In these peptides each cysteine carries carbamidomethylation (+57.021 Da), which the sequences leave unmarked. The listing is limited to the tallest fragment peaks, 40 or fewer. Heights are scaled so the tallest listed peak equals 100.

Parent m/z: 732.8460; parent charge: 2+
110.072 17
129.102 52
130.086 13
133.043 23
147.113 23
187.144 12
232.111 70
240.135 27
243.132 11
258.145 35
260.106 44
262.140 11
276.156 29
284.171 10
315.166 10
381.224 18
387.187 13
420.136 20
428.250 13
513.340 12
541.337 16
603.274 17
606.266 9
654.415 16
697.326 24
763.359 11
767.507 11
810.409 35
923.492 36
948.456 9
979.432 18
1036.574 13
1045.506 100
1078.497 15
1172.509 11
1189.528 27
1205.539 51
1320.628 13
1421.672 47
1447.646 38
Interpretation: (+43.01)-TLEVTDRESDEK - fairly high
PTMs: carbamylation on the N-terminus; Formula: C58H97N17O27; Mass error: +2.4 ppm; Intensity explained: 29%; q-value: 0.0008; Protein: Tropomyosin (NEMVEDRAFT_v1g210012, A7SC63); Taxon: Nematostella vectensis
Fragment annotation: 147.113: y1+ +K | 276.156: y2+ +E | 763.359: y6+ | 979.432: y8+ +TD | 1078.497: y9+ +V | 1320.628: y11+ +LE | 258.145: b2+ +(+43.01)-TL | 387.187: b3+ +E | 1189.528: b10+ | 129.102: y1-H2O+ | 130.086: y1-NH3+ | 240.135: b2-H2O+ | 1172.509: b10-NH3+

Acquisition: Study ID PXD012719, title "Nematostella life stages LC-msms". Origin (species): Nematostella vectensis. The protease used was trypsin. The experiment used Q Exactive as its mass spectrometer. Where isotope peaks gave a fragment's charge, it was converted to its singly charged m/z.